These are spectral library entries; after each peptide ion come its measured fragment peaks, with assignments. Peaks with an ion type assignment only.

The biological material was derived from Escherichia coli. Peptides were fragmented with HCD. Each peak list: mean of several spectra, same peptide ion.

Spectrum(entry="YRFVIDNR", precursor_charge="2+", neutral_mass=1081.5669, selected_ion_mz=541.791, mass_to_charge=[86.097, 112.087, 120.081, 136.076, 158.092, 175.119, 272.135, 289.161, 303.145, 320.171, 450.212, 517.272, 533.278, 566.307, 616.340, 679.392, 763.408, 794.418], abundance=[234, 42, 36, 118, 33, 138, 189, 1000, 122, 52, 31, 28, 39, 29, 27, 32, 82, 462], assignment=["immonium L/I", "immonium R-NH3", "immonium F", "immonium Y", "y1-NH3", "y1", "y2-NH3", "y2", "b2-NH3", "b2", "b3-NH3", "y4", "precursor-NH3++", "b4", "y5", "b5", "y6", "b6"])
Posterior probability: 0.99

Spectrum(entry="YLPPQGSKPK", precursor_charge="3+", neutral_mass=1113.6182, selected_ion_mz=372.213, mass_to_charge=[101.071, 129.102, 130.087, 136.076, 147.113, 226.119, 226.155, 244.165, 249.160, 277.155, 280.164, 362.211, 410.737, 419.743, 516.313, 741.424], abundance=[85, 427, 133, 1000, 135, 88, 79, 196, 592, 110, 115, 113, 185, 642, 113, 154], assignment=["immonium Q", "y1-H2O", "y1-NH3", "immonium Y", "y1", "int(PQ)", "y2-H2O", "y2", "a2", "b2", "y8+++", "y7-H2O++", "y8-H2O++", "y8++", "y5", "y7"])
Posterior probability: 0.99

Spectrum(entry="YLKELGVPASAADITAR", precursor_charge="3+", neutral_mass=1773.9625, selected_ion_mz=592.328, mass_to_charge=[136.077, 175.120, 238.120, 256.131, 347.206, 460.292, 486.763, 575.320, 646.357, 704.404, 717.395, 803.472, 804.429, 875.465, 972.520], abundance=[284, 507, 192, 170, 156, 428, 354, 460, 627, 159, 337, 503, 1000, 474, 319], assignment=["immonium Y", "y1", "int(PAS-H2O)", "int(PAS)", "y3", "y4", "y10++", "y5", "y6", "b6", "y7", "b7", "y8", "y9", "y10"])
Posterior probability: 0.99

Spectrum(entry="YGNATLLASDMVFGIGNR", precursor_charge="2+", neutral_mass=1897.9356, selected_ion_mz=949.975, mass_to_charge=[120.081, 136.076, 175.119, 199.180, 215.139, 227.175, 335.135, 346.183, 406.170, 489.205, 516.291, 602.289, 603.281, 663.358, 762.425, 893.467, 1095.524, 1166.570, 1279.651, 1392.720], abundance=[390, 646, 302, 285, 193, 391, 448, 357, 188, 180, 292, 192, 204, 344, 131, 336, 651, 1000, 705, 356], assignment=["immonium F", "immonium Y", "y1", "int(LL-CO)", "int(TL)", "int(LL)", "b3", "y3", "b4", "b5-H2O", "y5", "b6-H2O", "b6-NH3", "y6", "y7", "y8", "y10", "y11", "y12", "y13"])
Posterior probability: 0.99

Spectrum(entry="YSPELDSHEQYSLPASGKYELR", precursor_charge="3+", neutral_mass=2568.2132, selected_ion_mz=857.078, mass_to_charge=[223.109, 227.104, 251.104, 288.205, 426.735, 455.216, 510.781, 580.317, 584.753, 593.758, 765.432, 773.719, 802.726, 852.463, 923.500, 932.970, 990.483, 1020.553, 1047.025, 1133.640, 1160.081, 1168.503, 1220.673, 1383.739, 1418.595, 1531.683, 1549.691], abundance=[236, 122, 128, 153, 54, 65, 569, 65, 186, 116, 97, 324, 50, 175, 118, 69, 79, 1000, 81, 58, 237, 72, 86, 46, 55, 57, 59], assignment=["a2", "int(PE)", "b2", "y2", "y7++", "int(PELD)", "y9++", "y4", "b10-H2O++", "b10++", "y6", "y20+++", "y21+++", "y7", "y8", "y16++", "y17++", "y9", "y18++", "y10", "y20++", "b10-H2O", "y11", "y12", "b12-H2O", "b13-H2O", "b13"])
Posterior probability: 0.99